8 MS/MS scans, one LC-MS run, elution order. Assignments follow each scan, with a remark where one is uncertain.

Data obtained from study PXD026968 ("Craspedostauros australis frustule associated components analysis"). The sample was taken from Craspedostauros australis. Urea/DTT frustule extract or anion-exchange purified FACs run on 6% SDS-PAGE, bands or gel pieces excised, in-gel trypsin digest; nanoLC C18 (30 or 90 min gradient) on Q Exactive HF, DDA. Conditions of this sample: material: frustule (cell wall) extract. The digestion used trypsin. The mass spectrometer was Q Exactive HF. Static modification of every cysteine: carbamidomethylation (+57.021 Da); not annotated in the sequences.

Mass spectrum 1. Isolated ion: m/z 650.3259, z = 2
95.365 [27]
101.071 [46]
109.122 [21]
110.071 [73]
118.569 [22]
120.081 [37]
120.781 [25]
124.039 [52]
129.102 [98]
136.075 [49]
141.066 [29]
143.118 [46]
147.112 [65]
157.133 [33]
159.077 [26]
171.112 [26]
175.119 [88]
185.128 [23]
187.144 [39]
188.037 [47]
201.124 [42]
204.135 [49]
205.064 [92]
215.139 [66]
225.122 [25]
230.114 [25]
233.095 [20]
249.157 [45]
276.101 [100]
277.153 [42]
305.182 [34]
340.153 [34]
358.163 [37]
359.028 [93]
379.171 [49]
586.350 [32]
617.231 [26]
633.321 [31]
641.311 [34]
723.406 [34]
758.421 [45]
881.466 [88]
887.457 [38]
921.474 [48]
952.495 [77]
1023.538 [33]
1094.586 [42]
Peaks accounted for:
  120.081 imm(F)
  129.102 y1-18
  141.066 b2-64
  147.112 y1
  205.064 b2
  230.114 internal AGT
  276.101 b3
  641.311 p-17^2
  723.406 y7
  881.466 y9
  952.495 y10
  1023.538 y11
  1094.586 y12
Best hit: GM[Oxidation]AAAGTSGFATLK with an M+1 precursor (fairly high, 90%)
PTMs: oxidation on M2; Source protein: Protein kinase domain-containing protein (CAUS1442_LOCUS7648, A0A7R9WVU6); Location: 178-191

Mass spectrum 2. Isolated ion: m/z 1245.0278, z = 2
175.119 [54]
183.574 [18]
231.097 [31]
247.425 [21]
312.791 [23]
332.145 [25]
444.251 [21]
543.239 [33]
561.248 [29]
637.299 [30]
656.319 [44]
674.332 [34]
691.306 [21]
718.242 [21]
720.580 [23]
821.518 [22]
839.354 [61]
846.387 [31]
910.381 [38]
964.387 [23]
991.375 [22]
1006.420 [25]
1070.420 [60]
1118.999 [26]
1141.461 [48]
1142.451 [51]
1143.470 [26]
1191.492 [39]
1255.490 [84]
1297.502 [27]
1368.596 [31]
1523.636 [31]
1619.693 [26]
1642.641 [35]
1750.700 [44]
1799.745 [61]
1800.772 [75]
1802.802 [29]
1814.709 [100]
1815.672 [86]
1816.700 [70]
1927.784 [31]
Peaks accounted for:
  175.119 y1
  231.097 b2
  332.145 b3
  444.251 y4-64
  543.239 b5-18
  561.248 b5
  637.299 y5
  656.319 b6-18
  674.332 b6
  839.354 y7
  846.387 b8
  910.381 y8
  964.387 y17^2
  1006.420 b9
  1070.420 y9
  1141.461 y10
  1255.490 y11
  1368.596 y12
  1642.641 y14
  1750.700 y16-64
  1814.709 y16
  1927.784 y17
Best hit: TETTQIGDCNLNACASDESM[Oxidation]VR with an M+1 precursor (high, 99%)
PTMs: oxidation on M20

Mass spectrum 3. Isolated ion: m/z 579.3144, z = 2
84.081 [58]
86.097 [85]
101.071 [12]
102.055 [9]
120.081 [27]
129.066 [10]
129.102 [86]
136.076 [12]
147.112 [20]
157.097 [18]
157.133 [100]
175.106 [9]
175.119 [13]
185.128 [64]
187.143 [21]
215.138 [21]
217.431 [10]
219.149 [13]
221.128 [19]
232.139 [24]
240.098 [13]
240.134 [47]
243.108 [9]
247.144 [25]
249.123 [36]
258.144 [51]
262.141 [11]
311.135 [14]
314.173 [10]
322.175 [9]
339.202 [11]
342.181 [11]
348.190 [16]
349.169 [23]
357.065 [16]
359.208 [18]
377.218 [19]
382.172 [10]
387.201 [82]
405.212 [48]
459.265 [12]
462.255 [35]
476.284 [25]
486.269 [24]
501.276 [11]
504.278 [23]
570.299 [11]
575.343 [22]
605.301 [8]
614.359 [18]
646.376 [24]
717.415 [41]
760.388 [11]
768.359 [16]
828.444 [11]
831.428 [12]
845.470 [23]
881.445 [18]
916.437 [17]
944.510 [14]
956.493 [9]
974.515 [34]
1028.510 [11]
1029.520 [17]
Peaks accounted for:
  84.081 imm(K-17)
  86.097 imm(L/I)
  102.055 imm(E)
  175.119 y1
  232.139 y2
  339.202 b3-17
  916.437 y8
  1029.520 y9
Best hit: KLNVELNN[Deamidated]GR (very low, 30%); alternatively KLN[Deamidated]VELNNGR (very low, 10%); alternatively anything else (low, 60%)

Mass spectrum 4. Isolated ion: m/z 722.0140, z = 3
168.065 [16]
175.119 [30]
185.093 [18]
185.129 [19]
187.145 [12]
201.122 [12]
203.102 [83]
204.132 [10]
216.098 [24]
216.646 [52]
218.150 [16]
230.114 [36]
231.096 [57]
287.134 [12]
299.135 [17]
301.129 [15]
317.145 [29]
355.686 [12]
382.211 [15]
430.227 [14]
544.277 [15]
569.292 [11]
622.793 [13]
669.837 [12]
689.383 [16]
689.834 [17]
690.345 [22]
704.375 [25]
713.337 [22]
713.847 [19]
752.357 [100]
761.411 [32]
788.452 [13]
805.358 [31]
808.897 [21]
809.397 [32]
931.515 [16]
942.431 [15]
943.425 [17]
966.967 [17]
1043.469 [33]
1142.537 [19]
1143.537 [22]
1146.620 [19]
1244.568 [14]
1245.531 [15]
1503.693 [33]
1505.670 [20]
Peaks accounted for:
  203.102 a2
  231.096 b2
  299.135 internal STQ-18
  317.145 internal STQ
  430.227 internal STQL
  690.345 y6
  752.357 y13^2
  805.358 y7
  808.897 y14^2
  809.397 y14^2 M+1
  942.431 y8
  943.425 b17-18^2
  966.967 y17^2
  1043.469 y9
  1142.537 y10
  1143.537 y10 M+1
  1503.693 y13
Best hit: TESTQLPYTVTHDSNDNIK with an M+1 precursor (fairly high, 90%)
PTMs: none; Source protein: Molecular chaperone DnaK (CAUS1442_LOCUS12874, A0A7S0F524); Location: 82-100

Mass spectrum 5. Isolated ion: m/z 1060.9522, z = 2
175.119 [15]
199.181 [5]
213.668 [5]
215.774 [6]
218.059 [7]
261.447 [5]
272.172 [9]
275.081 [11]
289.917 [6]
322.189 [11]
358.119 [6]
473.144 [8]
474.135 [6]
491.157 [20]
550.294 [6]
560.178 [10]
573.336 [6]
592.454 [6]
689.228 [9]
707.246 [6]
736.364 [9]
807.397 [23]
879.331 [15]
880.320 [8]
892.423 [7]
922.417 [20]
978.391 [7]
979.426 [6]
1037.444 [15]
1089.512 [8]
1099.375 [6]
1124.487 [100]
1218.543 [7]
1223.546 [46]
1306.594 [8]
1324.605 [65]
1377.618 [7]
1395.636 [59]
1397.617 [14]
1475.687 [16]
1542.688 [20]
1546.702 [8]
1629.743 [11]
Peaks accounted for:
  175.119 y1
  218.059 b2
  275.081 b3
  322.189 y2
  358.119 b4-18
  473.144 b5-18
  491.157 b5
  550.294 y4
  560.178 b6-18
  707.246 b7-18
  736.364 y6
  807.397 y7
  879.331 b9-18
  922.417 y8
  978.391 b10-18
  1037.444 y9
  1124.487 y10
  1223.546 y11
  1306.594 y12-18
  1324.605 y12
  1377.618 y13-18
  1395.636 y13
  1542.688 y14
  1629.743 y15
Best hit: CGGTDSFATVSDDAGEEVFR with an M+1 precursor (high, 99%)
PTMs: only the fixed ones

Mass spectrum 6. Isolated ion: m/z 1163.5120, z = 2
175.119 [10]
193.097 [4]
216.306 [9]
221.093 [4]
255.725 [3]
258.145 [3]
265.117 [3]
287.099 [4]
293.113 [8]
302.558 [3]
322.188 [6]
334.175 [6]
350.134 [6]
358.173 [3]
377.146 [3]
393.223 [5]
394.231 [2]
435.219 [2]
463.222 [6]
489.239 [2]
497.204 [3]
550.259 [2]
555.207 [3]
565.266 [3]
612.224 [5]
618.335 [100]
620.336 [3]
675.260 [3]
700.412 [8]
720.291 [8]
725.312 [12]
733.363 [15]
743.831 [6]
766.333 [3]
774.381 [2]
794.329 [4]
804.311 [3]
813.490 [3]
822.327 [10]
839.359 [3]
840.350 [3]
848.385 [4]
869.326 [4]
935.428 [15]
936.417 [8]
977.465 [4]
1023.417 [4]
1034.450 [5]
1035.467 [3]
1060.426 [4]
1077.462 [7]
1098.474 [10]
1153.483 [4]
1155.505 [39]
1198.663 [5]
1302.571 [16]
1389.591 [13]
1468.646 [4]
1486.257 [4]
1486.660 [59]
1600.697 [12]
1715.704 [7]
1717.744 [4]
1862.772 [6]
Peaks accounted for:
  175.119 y1
  193.097 internal GY-28
  221.093 internal GY
  265.117 internal YE-28
  293.113 internal YE
  322.188 y2
  334.175 b3
  350.134 internal GYE
  377.146 internal FDN
  393.223 y3
  463.222 b4
  497.204 internal GYEF
  555.207 internal YEFD
  618.335 y5
  725.312 b6
  733.363 y6
  743.831 y13^2
  822.327 b7-17
  839.359 b7
  848.385 y7
  935.428 y8
  936.417 b8
  1098.474 y9
  1153.483 b10-17
  1155.505 y10
  1302.571 y11
  1389.591 y12
  1468.646 y13-18
  1486.660 y13
  1600.697 y14
  1715.704 y15
  1862.772 y16
Best hit: IGYEFDNPSFGYSDDPQAFR with an M+1 precursor (high, 99%)
PTMs: none; Source protein: GH26 domain-containing protein (CAUS1442_LOCUS13788, A0A6T6HVZ4); Location: 192-211

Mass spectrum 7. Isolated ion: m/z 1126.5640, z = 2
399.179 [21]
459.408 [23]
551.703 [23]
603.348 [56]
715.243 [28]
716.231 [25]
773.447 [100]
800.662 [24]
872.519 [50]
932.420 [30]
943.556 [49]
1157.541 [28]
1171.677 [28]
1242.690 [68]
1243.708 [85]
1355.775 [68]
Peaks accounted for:
  603.348 y6
  715.243 b7-18
  716.231 b7-17
  773.447 y8
  872.519 y9
  943.556 y10
  1171.677 y12
  1242.690 y13
  1355.775 y14
Best hit: SGETEDNYIADLAVGLGTGQIK with an M+1 precursor (fairly high, 90%)
PTMs: none; Source protein: phosphopyruvate hydratase (CAUS1442_LOCUS7637, A0A7R9ZLN7); Location: 241-262

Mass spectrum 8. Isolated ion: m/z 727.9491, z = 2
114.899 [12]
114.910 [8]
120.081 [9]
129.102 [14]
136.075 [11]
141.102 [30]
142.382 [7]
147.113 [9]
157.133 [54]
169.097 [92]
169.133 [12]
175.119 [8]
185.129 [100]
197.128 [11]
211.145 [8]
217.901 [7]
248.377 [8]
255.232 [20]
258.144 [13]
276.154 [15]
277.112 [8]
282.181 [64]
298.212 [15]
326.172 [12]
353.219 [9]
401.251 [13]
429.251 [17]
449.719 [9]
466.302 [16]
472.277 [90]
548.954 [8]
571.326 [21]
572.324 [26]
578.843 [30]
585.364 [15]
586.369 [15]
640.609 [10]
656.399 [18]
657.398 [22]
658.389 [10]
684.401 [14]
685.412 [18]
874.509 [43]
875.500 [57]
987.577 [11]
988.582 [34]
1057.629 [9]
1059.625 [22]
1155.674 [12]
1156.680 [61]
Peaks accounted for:
  120.081 imm(F)
  129.102 y1-18
  147.113 y1
  157.133 a2
  185.129 b2
  258.144 y2-18
  276.154 y2
  282.181 internal LPA
  298.212 b3
  326.172 internal PVE
  353.219 internal AALP
  429.251 internal PALF
  466.302 b5
  472.277 y4
  571.326 internal PALFAA
  572.324 internal PALFAA M+1
  585.364 y5
  586.369 y5 M+1
  656.399 y6
  657.398 y6 M+1
  874.509 y8
  987.577 y9
  988.582 y9 M+1
  1155.674 y11
  1156.680 y11 M+1
Best hit: ALLPALFAALPVEK with an M+2 precursor (high, 99%)
PTMs: none; Source protein: ABC transporter domain-containing protein (CAUS1442_LOCUS6980, A0A7R9WTB6); Location: 31-44